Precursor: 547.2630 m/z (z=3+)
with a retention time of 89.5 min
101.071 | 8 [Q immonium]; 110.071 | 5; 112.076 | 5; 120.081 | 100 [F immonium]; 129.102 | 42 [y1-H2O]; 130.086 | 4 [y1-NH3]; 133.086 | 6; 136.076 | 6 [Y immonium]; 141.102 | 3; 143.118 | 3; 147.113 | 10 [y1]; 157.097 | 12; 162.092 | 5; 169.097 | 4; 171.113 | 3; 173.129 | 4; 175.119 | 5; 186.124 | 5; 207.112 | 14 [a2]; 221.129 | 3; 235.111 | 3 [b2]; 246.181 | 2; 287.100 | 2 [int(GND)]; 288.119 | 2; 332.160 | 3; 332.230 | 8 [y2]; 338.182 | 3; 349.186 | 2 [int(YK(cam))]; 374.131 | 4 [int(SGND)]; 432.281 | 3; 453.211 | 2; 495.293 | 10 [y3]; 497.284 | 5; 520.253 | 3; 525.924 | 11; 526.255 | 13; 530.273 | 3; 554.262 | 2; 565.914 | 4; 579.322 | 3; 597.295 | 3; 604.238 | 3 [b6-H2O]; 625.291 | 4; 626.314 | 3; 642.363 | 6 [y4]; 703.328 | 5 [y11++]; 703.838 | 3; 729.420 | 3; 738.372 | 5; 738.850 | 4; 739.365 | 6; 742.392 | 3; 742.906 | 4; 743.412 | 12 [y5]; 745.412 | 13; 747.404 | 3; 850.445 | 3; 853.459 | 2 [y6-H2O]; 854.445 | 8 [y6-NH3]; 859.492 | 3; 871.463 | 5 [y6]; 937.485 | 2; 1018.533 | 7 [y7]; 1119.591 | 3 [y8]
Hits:
* FSGNDTFQTFYK(cam)K - fairly high
Molecular formula: C76H106N18O23; Calculated mass: 1638.7678 Da; Backbone bonds with an ion: 9 of 12; Protein match: Mitochondrial 2-oxodicarboxylate carrier 1 (ODC1, Q03028); Organism: Saccharomyces cerevisiae

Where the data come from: Species of origin: Saccharomyces cerevisiae. The sample: material: mitochondria. Proteolytic enzyme: trypsin. The experiment used Orbitrap Exploris 480 as its mass spectrometer.